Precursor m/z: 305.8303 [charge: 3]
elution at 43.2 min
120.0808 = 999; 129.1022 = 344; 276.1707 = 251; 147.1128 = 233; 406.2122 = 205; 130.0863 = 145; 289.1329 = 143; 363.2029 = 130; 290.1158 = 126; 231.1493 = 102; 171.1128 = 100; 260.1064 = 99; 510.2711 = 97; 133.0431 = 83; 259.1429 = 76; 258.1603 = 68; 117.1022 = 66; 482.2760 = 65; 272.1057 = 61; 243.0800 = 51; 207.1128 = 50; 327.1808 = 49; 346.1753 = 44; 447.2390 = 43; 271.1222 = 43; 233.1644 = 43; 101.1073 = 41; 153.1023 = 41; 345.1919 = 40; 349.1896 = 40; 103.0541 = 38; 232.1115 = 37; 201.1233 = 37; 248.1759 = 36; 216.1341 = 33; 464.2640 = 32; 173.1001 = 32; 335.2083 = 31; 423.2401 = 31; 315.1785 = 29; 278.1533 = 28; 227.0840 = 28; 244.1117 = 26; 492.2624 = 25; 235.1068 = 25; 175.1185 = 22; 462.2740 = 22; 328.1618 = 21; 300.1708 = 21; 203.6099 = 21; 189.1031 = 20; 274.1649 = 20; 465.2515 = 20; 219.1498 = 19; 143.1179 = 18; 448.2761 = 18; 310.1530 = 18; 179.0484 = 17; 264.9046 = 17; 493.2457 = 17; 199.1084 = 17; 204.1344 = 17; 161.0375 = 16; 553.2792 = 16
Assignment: KFSFVC[+57.0215]K
Estimated confidence: favoured, 80%
Measured neutral mass: 914.469 Da
Peak assignments:
101.1073	a1
120.0808	immonium F
129.1022	y1-18
130.0863	y1-17
133.0431	immonium C(cam)
147.1128	y1
173.1001	b3-18^2
203.6099	y3^2
207.1128	internal-FS-28
232.1115	internal-VC[+57.0215]-28
235.1068	internal-FS
248.1759	a2
258.1603	b2-18
259.1429	b2-17
260.1064	internal-VC[+57.0215]
276.1707	b2
289.1329	y2-18
290.1158	y2-17
335.2083	a3
345.1919	b3-18
346.1753	b3-17
363.2029	b3
406.2122	y3
482.2760	a4
492.2624	b4-18
493.2457	b4-17
510.2711	b4
553.2792	y4

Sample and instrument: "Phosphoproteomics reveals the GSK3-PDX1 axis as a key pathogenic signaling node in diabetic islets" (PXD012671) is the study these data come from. Organisms in this study: Homo sapiens and Mus musculus. Sample details: material: pancreatic islets. Proteins were subjected to digestion with trypsin. Fragmentation: HCD; instrument: Q Exactive.